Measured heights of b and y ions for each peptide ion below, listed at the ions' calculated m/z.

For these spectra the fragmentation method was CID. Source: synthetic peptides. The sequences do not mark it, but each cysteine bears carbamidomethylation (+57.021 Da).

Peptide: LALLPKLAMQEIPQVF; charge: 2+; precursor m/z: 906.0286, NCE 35
[
298.213 : 2 [b3]
393.213 : 2 [y3]
411.297 : 4 [b4]
490.266 : 54 [y4]
540.336 : 1 [b10(2+)]
603.350 : 7 [y5]
636.444 : 3 [b6]
652.358 : 1 [y11(2+)]
661.399 : 3 [b12(2+)]
700.884 : 12 [y12(2+)]
709.926 : 3 [b13(2+)]
732.393 : 4 [y6]
749.528 : 24 [b7]
757.426 : 11 [y13(2+)]
773.955 : 7 [b14(2+)]
813.968 : 7 [y14(2+)]
820.565 : 7 [b8]
823.489 : 65 [b15(2+)]
849.487 : 18 [y15(2+)]
860.451 : 6 [y7]
951.606 : 6 [b9]
991.492 : 4 [y8]
1062.529 : 1 [y9]
1079.665 : 6 [b10]
1175.613 : 2 [y10]
1208.707 : 5 [b11]
1303.708 : 1 [y11]
1321.791 : 100 [b12]
1400.761 : 7 [y12]
1418.844 : 1 [b13]
1546.903 : 2 [b14]
1645.971 : 1 [b15]
]

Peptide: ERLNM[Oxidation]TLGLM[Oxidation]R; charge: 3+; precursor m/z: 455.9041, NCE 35
[
175.119 : 2 [y1]
200.121 : 1 [b3(2+)]
218.123 : 1 [y3(2+)]
246.634 : 3 [y4(2+)]
257.143 : 1 [b4(2+)]
286.151 : 1 [b2]
303.176 : 3 [y5(2+)]
322.154 : 7 [y2]
330.660 : 5 [b5(2+)]
353.699 : 1 [y6(2+)]
381.184 : 11 [b6(2+)]
399.235 : 2 [b3]
427.217 : 2 [y7(2+)]
435.238 : 11 [y3]
437.726 : 73 [b7(2+)]
466.237 : 4 [b8(2+)]
484.239 : 1 [y8(2+)]
492.260 : 100 [y4]
513.278 : 3 [b4]
522.779 : 1 [b9(2+)]
540.781 : 2 [y9(2+)]
596.297 : 2 [b10(2+)]
605.344 : 8 [y5]
660.313 : 2 [b5]
706.392 : 3 [y6]
761.361 : 4 [b6]
853.427 : 1 [y7]
874.445 : 1 [b7]
931.467 : 1 [b8]
967.470 : 1 [y8]
1080.554 : 1 [y9]
]

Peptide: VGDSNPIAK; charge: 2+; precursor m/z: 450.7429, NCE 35
[
147.113 : 6 [y1]
157.097 : 22 [b2]
218.150 : 13 [y2]
271.668 : 1 [y5(2+)]
272.124 : 17 [b3]
315.184 : 1 [y6(2+)]
331.234 : 2 [y3]
359.156 : 7 [b4]
372.698 : 4 [y7(2+)]
401.209 : 2 [y8(2+)]
428.287 : 32 [y4]
473.199 : 8 [b5]
542.330 : 19 [y5]
570.252 : 1 [b6]
629.362 : 36 [y6]
683.336 : 9 [b7]
744.389 : 95 [y7]
754.373 : 12 [b8]
801.410 : 100 [y8]
]

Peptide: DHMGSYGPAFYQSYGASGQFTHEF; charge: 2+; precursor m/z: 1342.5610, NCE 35
[
384.134 : 3 [b3]
432.188 : 11 [y3]
441.155 : 6 [b4]
528.187 : 7 [b5]
533.235 : 10 [y4]
680.304 : 16 [y5]
691.250 : 22 [b6]
721.296 : 1 [b13(2+)]
729.818 : 2 [y13(2+)]
748.272 : 28 [b7]
808.362 : 3 [y6]
811.350 : 2 [y14(2+)]
831.338 : 1 [b15(2+)]
845.325 : 3 [b8]
865.384 : 24 [y7]
910.373 : 1 [b17(2+)]
916.362 : 34 [b9]
920.402 : 1 [y16(2+)]
952.416 : 47 [y8]
968.929 : 6 [y17(2+)]
997.439 : 8 [y18(2+)]
1002.913 : 1 [b19(2+)]
1023.453 : 19 [y9]
1063.430 : 66 [b10]
1076.447 : 2 [b20(2+)]
1080.474 : 84 [y10]
1122.487 : 3 [y20(2+)]
1126.971 : 3 [b21(2+)]
1150.998 : 9 [y21(2+)]
1195.500 : 34 [b22(2+)]
1216.518 : 36 [y22(2+)]
1226.494 : 49 [b11]
1243.538 : 47 [y11]
1260.021 : 100 [b23(2+)]
1285.047 : 97 [y23(2+)]
1330.570 : 34 [y12]
1354.552 : 31 [b12]
1441.584 : 55 [b13]
1458.628 : 23 [y13]
1604.647 : 37 [b14]
1621.692 : 67 [y14]
1661.669 : 13 [b15]
1732.706 : 33 [b16]
1768.760 : 34 [y15]
1819.738 : 13 [b17]
1839.797 : 4 [y16]
1876.760 : 3 [b18]
1936.850 : 35 [y17]
1993.871 : 55 [y18]
]

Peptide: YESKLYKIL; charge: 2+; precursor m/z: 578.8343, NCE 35
[
245.186 : 12 [y2]
293.113 : 24 [b2]
311.166 : 1 [b5(2+)]
325.218 : 1 [y5(2+)]
373.281 : 7 [y3]
380.145 : 4 [b3]
389.265 : 1 [y6(2+)]
432.781 : 24 [y7(2+)]
456.745 : 8 [b7(2+)]
497.303 : 3 [y8(2+)]
508.240 : 4 [b4]
513.287 : 100 [b8(2+)]
536.344 : 7 [y4]
621.324 : 9 [b5]
649.428 : 8 [y5]
777.523 : 4 [y6]
784.388 : 15 [b6]
864.555 : 32 [y7]
912.483 : 24 [b7]
993.598 : 1 [y8]
1025.567 : 4 [b8]
]

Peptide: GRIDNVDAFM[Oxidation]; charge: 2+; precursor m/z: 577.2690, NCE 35
[
166.053 : 11 [y1]
214.130 : 3 [b2]
313.122 : 59 [y2]
327.214 : 2 [b3]
328.180 : 1 [b6(2+)]
384.159 : 17 [y3]
421.212 : 1 [b8(2+)]
442.241 : 5 [b4]
494.746 : 13 [b9(2+)]
499.186 : 44 [y4]
548.758 : 1 [y9(2+)]
556.284 : 10 [b5]
598.254 : 7 [y5]
655.352 : 58 [b6]
712.297 : 4 [y6]
770.379 : 29 [b7]
827.324 : 1 [y7]
841.416 : 79 [b8]
940.408 : 2 [y8]
988.485 : 100 [b9]
]

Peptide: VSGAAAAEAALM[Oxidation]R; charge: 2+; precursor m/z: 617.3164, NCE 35
[
175.119 : 1 [y1]
187.108 : 1 [b2]
244.129 : 2 [b3]
315.166 : 7 [b4]
322.154 : 19 [y2]
386.203 : 18 [b5]
389.200 : 1 [y7(2+)]
424.718 : 1 [y8(2+)]
435.238 : 43 [y3]
457.241 : 30 [b6]
460.237 : 2 [y9(2+)]
495.755 : 2 [y10(2+)]
506.276 : 63 [y4]
524.266 : 15 [y11(2+)]
528.278 : 25 [b7]
567.782 : 7 [y12(2+)]
577.313 : 56 [y5]
657.320 : 25 [b8]
706.355 : 80 [y6]
728.357 : 36 [b9]
777.392 : 100 [y7]
799.394 : 33 [b10]
848.429 : 72 [y8]
912.479 : 19 [b11]
919.467 : 44 [y9]
990.504 : 3 [y10]
1047.525 : 8 [y11]
1059.514 : 14 [b12]
1134.557 : 1 [y12]
]

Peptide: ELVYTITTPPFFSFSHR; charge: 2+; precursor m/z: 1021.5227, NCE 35
[
312.178 : 1 [y2]
342.202 : 1 [b3]
399.210 : 1 [y3]
505.266 : 1 [b4]
546.278 : 1 [y4]
561.280 : 3 [y9(2+)]
606.313 : 2 [b5]
611.804 : 1 [y10(2+)]
633.310 : 4 [y5]
662.328 : 1 [y11(2+)]
719.397 : 3 [b6]
769.394 : 2 [y13(2+)]
780.379 : 2 [y6]
820.445 : 2 [b7]
850.925 : 4 [y14(2+)]
900.459 : 5 [y15(2+)]
921.493 : 3 [b8]
927.447 : 1 [y7]
934.467 : 1 [b16(2+)]
957.001 : 5 [y16(2+)]
1024.500 : 1 [y8]
1115.598 : 1 [b10]
1121.553 : 100 [y9]
1222.600 : 16 [y10]
1262.667 : 1 [b11]
1323.648 : 26 [y11]
1409.735 : 1 [b12]
1436.732 : 6 [y12]
1496.767 : 1 [b13]
1537.780 : 4 [y13]
1643.836 : 1 [b14]
1700.843 : 1 [y14]
1730.868 : 1 [b15]
1799.911 : 1 [y15]
1867.927 : 1 [b16]
1912.996 : 1 [y16]
]

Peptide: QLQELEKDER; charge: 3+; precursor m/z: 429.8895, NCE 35
[
175.119 : 6 [y1]
210.098 : 1 [y3(2+)]
242.150 : 6 [b2]
274.145 : 14 [y4(2+)]
304.162 : 77 [y2]
338.667 : 20 [y5(2+)]
395.209 : 56 [y6(2+)]
435.240 : 1 [b7(2+)]
459.730 : 100 [y7(2+)]
492.753 : 28 [b8(2+)]
499.251 : 2 [b4]
523.759 : 61 [y8(2+)]
547.283 : 3 [y4]
557.275 : 3 [b9(2+)]
580.301 : 5 [y9(2+)]
612.335 : 1 [b5]
741.378 : 2 [b6]
]

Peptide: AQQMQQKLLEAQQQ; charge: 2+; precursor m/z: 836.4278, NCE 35
[
275.135 : 10 [y2]
328.162 : 8 [b3]
403.194 : 11 [y3]
422.211 : 1 [b7(2+)]
459.202 : 3 [b4]
474.231 : 22 [y4]
478.753 : 1 [b8(2+)]
535.295 : 1 [b9(2+)]
543.301 : 1 [y9(2+)]
587.261 : 5 [b5]
599.816 : 6 [b10(2+)]
603.273 : 26 [y5]
607.330 : 1 [y10(2+)]
635.335 : 9 [b11(2+)]
672.851 : 1 [y11(2+)]
699.364 : 23 [b12(2+)]
715.319 : 12 [b6]
716.357 : 21 [y6]
736.880 : 13 [y12(2+)]
763.393 : 100 [b13(2+)]
800.909 : 1 [y13(2+)]
829.441 : 1 [y7]
843.414 : 3 [b7]
956.498 : 26 [b8]
957.536 : 21 [y8]
1069.582 : 78 [b9]
1085.595 : 9 [y9]
1198.625 : 78 [b10]
1213.654 : 7 [y10]
1269.662 : 52 [b11]
1344.694 : 4 [y11]
1397.721 : 45 [b12]
1472.753 : 1 [y12]
1525.779 : 4 [b13]
]

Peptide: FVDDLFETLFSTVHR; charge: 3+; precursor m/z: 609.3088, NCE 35
[
247.144 : 1 [b2]
256.651 : 1 [y4(2+)]
300.167 : 1 [y5(2+)]
746.394 : 13 [y6]
790.391 : 100 [y13(2+)]
839.925 : 32 [y14(2+)]
859.478 : 6 [y7]
866.393 : 2 [b7]
960.526 : 8 [y8]
967.441 : 3 [b8]
1080.525 : 3 [b9]
1089.569 : 5 [y9]
1227.593 : 1 [b10]
1236.637 : 1 [y10]
1314.625 : 1 [b11]
1349.721 : 1 [y11]
1415.673 : 1 [b12]
1464.748 : 1 [y12]
1514.741 : 1 [b13]
1579.775 : 1 [y13]
]

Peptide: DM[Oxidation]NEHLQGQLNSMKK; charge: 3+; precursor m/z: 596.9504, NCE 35
[
247.144 : 1 [y4(2+)]
263.070 : 8 [b2]
275.208 : 3 [y2]
304.165 : 1 [y5(2+)]
322.111 : 1 [b5(2+)]
360.707 : 4 [y6(2+)]
377.113 : 2 [b3]
406.248 : 5 [y3]
424.737 : 4 [y7(2+)]
442.682 : 10 [b7(2+)]
453.247 : 11 [y8(2+)]
471.193 : 8 [b8(2+)]
493.280 : 11 [y4]
506.155 : 7 [b4]
517.277 : 6 [y9(2+)]
535.222 : 15 [b9(2+)]
573.819 : 13 [y10(2+)]
591.764 : 1 [b10(2+)]
607.323 : 18 [y5]
642.348 : 31 [y11(2+)]
643.214 : 8 [b5]
648.786 : 2 [b11(2+)]
692.302 : 7 [b12(2+)]
706.869 : 21 [y12(2+)]
720.407 : 26 [y6]
756.298 : 14 [b6]
757.822 : 6 [b13(2+)]
763.891 : 100 [y13(2+)]
821.869 : 11 [b14(2+)]
837.409 : 4 [y14(2+)]
848.466 : 4 [y7]
884.357 : 10 [b7]
905.487 : 17 [y8]
941.378 : 3 [b8]
1033.546 : 2 [y9]
1069.437 : 6 [b9]
1146.630 : 1 [y10]
1182.521 : 1 [b10]
1283.689 : 1 [y11]
1296.564 : 1 [b11]
1383.596 : 1 [b12]
1514.636 : 1 [b13]
]

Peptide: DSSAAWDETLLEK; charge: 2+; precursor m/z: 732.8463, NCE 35
[
276.155 : 5 [y2]
290.098 : 1 [b3]
361.135 : 5 [b4]
389.239 : 15 [y3]
424.224 : 1 [y7(2+)]
432.173 : 25 [b5]
502.324 : 11 [y4]
517.264 : 1 [y8(2+)]
552.782 : 1 [y9(2+)]
588.301 : 1 [y10(2+)]
603.371 : 11 [y5]
618.252 : 21 [b6]
631.817 : 16 [y11(2+)]
675.333 : 2 [y12(2+)]
847.441 : 60 [y7]
862.321 : 5 [b8]
963.369 : 6 [b9]
1033.520 : 100 [y8]
1076.453 : 10 [b10]
1104.557 : 49 [y9]
1175.594 : 8 [y10]
1189.537 : 10 [b11]
1262.626 : 2 [y11]
1318.580 : 10 [b12]
]

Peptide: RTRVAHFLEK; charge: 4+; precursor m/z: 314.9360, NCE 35
[
138.757 : 1 [b3(3+)]
147.113 : 10 [y1]
171.780 : 1 [b4(3+)]
195.123 : 1 [y3(2+)]
195.459 : 1 [b5(3+)]
207.632 : 3 [b3(2+)]
225.127 : 1 [y5(3+)]
241.145 : 26 [b6(3+)]
257.166 : 2 [b4(2+)]
258.156 : 12 [b2]
268.658 : 40 [y4(2+)]
276.155 : 11 [y2]
290.168 : 5 [b7(3+)]
292.685 : 7 [b5(2+)]
327.863 : 6 [b8(3+)]
333.863 : 1 [y8(3+)]
337.187 : 2 [y5(2+)]
361.214 : 100 [b6(2+)]
367.545 : 1 [y9(3+)]
370.877 : 28 [b9(3+)]
372.706 : 3 [y6(2+)]
389.239 : 20 [y3]
414.257 : 8 [b3]
434.749 : 42 [b7(2+)]
491.291 : 12 [b8(2+)]
500.290 : 2 [y8(2+)]
513.326 : 1 [b4]
536.308 : 9 [y4]
555.812 : 2 [b9(2+)]
584.363 : 1 [b5]
721.422 : 1 [b6]
]